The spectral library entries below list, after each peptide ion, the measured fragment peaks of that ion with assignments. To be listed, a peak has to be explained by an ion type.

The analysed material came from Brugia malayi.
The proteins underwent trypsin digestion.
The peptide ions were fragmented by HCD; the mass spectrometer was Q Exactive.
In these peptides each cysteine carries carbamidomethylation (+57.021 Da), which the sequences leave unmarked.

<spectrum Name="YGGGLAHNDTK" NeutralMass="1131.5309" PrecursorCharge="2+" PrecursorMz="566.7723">
<mz_values>110.072 129.102 130.086 136.076 147.113 181.109 193.097 209.103 221.092 228.134 230.077 230.150 248.161 252.109 335.134 367.136 438.173 456.731 477.230 485.240 557.768 614.290 685.326 885.385 912.454 969.478</mz_values>
<intensity_values>34 21 11 100 14 4 7 12 8 3 3 5 27 9 3 9 6 5 8 5 3 8 11 10 4 6</intensity_values>
<annotation>"imm. H" "y1-H2O" "y1-NH3" "imm. Y" "y1" "AH-CO internal" "a2" "AH internal" "b2" "GGL internal" "ND internal" "y2-H2O" "y2" "HN internal" "b4" "HND internal" "AHND internal" "y9++" "y4" "y10++" "precursor-H2O++" "y5" "y6" "b9" "y9" "y10"</annotation>
</spectrum>
Reliability: firm

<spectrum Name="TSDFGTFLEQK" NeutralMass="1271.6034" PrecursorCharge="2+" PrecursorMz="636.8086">
<mz_values>101.071 120.081 129.102 130.086 147.113 161.092 171.076 189.087 235.108 257.161 258.145 263.103 275.171 286.103 288.134 304.114 306.145 386.203 404.214 517.298 664.367 765.414 822.435 969.504 1084.531</mz_values>
<intensity_values>11 100 27 13 15 45 27 24 30 16 28 9 14 28 24 25 8 23 11 11 13 9 36 20 26</intensity_values>
<annotation>"imm. Q" "imm. F" "y1-H2O" "y1-NH3" "y1" "a2" "b2-H2O" "b2" "DF-CO internal" "y2-H2O" "y2-NH3" "DF internal" "y2" "b3-H2O" "FGT-H2O internal" "b3" "FGT internal" "y3-H2O" "y3" "y4" "y5" "y6" "y7" "y8" "y9"</annotation>
</spectrum>
Reliability: firm

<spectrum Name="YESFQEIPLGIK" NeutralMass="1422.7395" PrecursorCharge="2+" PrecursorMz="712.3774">
<mz_values>101.071 102.055 120.080 129.102 130.086 136.075 147.112 183.148 207.112 211.143 235.107 240.097 258.107 265.117 268.164 276.133 293.112 317.217 362.133 363.165 380.143 381.248 405.175 430.301 492.206 527.353 640.435 769.478 880.510 897.535 1044.605 1131.636</mz_values>
<intensity_values>8 6 31 8 10 100 15 15 18 11 7 4 9 43 23 5 32 15 7 5 10 8 4 5 6 52 11 13 6 11 8 23</intensity_values>
<annotation>"imm. Q" "imm. E" "imm. F" "y1-H2O" "y1-NH3" "imm. Y" "y1" "IP-CO internal" "SF-CO internal" "IP internal" "SF internal" "QE-H2O internal" "QE internal" "a2" "PLG internal" "FQ internal" "b2" "y3" "b3-H2O" "SFQ internal" "b3" "IPLG internal" "FQE internal" "y4" "ESFQ internal" "y5" "y6" "y7" "y8-NH3" "y8" "y9" "y10"</annotation>
</spectrum>
Reliability: firm

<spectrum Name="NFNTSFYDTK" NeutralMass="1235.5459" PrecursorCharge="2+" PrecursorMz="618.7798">
<mz_values>120.081 129.102 130.086 136.076 147.113 216.098 230.150 234.124 245.092 248.160 262.118 279.097 363.187 526.250 673.318 760.349 861.399 958.419 975.441</mz_values>
<intensity_values>100 21 13 22 14 12 5 50 11 31 17 5 8 9 7 11 12 5 25</intensity_values>
<annotation>"imm. F" "y1-H2O" "y1-NH3" "imm. Y" "y1" "NT internal" "y2-H2O" "a2" "b2-NH3" "y2" "b2" "YD internal" "y3" "y4" "y5" "y6" "y7" "y8-NH3" "y8"</annotation>
</spectrum>
Reliability: firm

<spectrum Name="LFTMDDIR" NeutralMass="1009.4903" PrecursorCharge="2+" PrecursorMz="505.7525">
<mz_values>104.053 120.081 158.092 175.118 233.164 261.159 271.176 288.202 362.101 403.228 496.746 518.255 649.295 750.342 879.400 897.411</mz_values>
<intensity_values>4 100 9 31 38 11 8 72 4 7 5 8 11 43 4 8</intensity_values>
<annotation>"imm. M" "imm. F" "y1-NH3" "y1" "a2" "b2" "y2-NH3" "y2" "MDD internal" "y3" "precursor-H2O++" "y4" "y5" "y6" "y7-H2O" "y7"</annotation>
</spectrum>
Reliability: firm